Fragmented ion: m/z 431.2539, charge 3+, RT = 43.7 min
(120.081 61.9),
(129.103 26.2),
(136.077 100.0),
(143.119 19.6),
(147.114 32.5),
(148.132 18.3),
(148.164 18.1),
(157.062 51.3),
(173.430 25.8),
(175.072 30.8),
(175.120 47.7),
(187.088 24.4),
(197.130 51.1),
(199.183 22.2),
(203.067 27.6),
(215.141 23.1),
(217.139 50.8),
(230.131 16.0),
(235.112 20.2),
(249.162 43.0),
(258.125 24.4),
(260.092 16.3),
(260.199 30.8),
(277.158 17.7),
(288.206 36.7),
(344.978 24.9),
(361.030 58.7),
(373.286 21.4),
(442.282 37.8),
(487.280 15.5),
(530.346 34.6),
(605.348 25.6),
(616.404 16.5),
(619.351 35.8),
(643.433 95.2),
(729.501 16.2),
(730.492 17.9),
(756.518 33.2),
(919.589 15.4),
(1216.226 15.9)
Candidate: SDGIYIINLKR (99%)
Chemical formula: C58H98N16O17
Theoretical neutral mass: 1290.7296 Da
Error: +7.9 ppm
Neutral mass: 1290.740 Da
Residues whose order the peaks leave open: S1-D2, N8-K10
Explained peaks:
m/z 136.077: immonium Y
m/z 175.072: a2
m/z 175.120: y1
m/z 203.067: b2
m/z 260.092: b3
m/z 530.346: y4
m/z 643.433: y5
m/z 756.518: y6
m/z 919.589: y7

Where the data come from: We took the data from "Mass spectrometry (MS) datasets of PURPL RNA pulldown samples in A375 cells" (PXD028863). The sample was prepared from Homo sapiens. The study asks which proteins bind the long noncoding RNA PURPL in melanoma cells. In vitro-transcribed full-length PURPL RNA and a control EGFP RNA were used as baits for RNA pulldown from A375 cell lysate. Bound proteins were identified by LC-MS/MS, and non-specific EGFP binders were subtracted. RNA pulldown from A375 lysate; SDS-PAGE with Coomassie staining; in-gel reduction, alkylation and trypsin digestion; ZipTip C18 cleanup; Orbitrap Fusion LC-MS/MS; Proteome Discoverer 2.1 search. Recorded for this sample: strain: A375; material: cell lysate; treatment: RNA pulldown bait EGFP RNA (control); extract: RNA pulldown, in-gel trypsin digest. Proteolysis was carried out with trypsin. Tandem mass spectra were obtained on Orbitrap Fusion by means of HCD fragmentation.